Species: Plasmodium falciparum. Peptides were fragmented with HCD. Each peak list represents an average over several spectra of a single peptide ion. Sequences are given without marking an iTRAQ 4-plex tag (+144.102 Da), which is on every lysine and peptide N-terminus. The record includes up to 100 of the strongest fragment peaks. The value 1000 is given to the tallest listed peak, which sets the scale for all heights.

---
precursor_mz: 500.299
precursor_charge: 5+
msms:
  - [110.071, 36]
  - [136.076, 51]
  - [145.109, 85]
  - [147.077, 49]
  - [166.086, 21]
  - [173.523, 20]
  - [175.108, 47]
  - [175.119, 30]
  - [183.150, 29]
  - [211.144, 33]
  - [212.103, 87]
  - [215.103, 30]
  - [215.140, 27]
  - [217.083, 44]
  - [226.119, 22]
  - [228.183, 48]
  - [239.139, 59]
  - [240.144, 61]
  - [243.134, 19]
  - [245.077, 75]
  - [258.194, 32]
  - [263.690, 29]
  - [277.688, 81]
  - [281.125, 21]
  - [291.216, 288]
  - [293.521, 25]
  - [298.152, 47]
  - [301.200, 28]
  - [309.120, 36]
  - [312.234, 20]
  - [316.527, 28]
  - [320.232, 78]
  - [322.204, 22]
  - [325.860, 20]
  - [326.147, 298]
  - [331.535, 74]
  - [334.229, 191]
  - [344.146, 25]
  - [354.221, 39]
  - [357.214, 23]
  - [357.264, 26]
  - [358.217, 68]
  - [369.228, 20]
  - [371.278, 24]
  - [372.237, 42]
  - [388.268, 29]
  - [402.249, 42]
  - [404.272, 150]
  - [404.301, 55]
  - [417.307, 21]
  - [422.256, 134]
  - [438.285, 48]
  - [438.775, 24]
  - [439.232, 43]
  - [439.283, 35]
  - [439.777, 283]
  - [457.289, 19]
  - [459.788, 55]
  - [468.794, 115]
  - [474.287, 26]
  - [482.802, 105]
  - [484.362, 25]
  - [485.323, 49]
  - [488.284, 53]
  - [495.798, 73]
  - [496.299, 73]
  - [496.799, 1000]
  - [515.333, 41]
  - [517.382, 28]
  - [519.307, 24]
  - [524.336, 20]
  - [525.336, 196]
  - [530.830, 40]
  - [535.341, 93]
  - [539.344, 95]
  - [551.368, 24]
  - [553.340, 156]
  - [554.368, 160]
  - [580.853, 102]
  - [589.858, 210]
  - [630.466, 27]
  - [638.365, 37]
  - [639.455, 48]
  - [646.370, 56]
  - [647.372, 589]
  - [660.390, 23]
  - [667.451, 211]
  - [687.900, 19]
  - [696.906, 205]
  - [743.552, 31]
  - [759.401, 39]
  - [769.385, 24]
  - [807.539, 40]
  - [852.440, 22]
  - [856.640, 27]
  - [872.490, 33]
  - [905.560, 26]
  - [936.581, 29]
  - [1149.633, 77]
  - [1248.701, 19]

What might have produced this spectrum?
KHIPNNLVDELEKLMK (0.99)

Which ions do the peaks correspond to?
[(291.216, "y(1)+"), (422.256, "y(2)+"), (535.341, "y(3)+"), (807.539, "y(4)+"), (404.272, "y(4)++"), (936.581, "y(5)+"), (468.794, "y(5)++"), (525.336, "y(6)++"), (589.858, "y(7)++"), (647.372, "y(8)++"), (696.906, "y(9)++"), (417.307, "b(1)+"), (554.368, "b(2)+"), (277.688, "b(2)++"), (667.451, "b(3)+"), (334.229, "b(3)++"), (439.777, "b(5)++"), (293.521, "b(5)+++"), (496.799, "b(6)++"), (331.535, "b(6)+++"), (553.340, "b(7)++"), (369.228, "b(7)+++"), (402.249, "b(8)+++"), (660.390, "b(9)++"), (459.788, "y(5)-H2O++"), (580.853, "y(7)-H2O++"), (638.365, "y(8)-H2O++"), (687.900, "y(9)-H2O++"), (488.284, "b(6)-NH3++"), (639.455, "a(3)+"), (183.150, "internal IP-CO"), (211.144, "internal IP"), (212.103, "internal PN"), (215.103, "internal VD"), (215.140, "internal EL-CO"), (217.083, "internal DE-CO"), (243.134, "internal EL"), (245.077, "internal DE"), (326.147, "internal PNN"), (344.146, "internal VDE"), (439.232, "internal IPNN"), (515.333, "internal LEK"), (646.370, "internal EKLM"), (110.071, "immonium H"), (145.109, "intact tag")]

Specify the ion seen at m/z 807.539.
The ion y(4)+ gives the peak at m/z 807.539; it corresponds to the last 4 residues (KLMK), charge 1+.

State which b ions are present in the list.
b1, b2, b3, b5, b6, b7, b8 and b9.

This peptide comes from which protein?
Cytoadherence-linked asexual protein 3.1 (CLAG3.1, O77310), residues 660 to 675.

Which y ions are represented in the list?
y1, y2, y3, y4, y5, y6, y7, y8 and y9.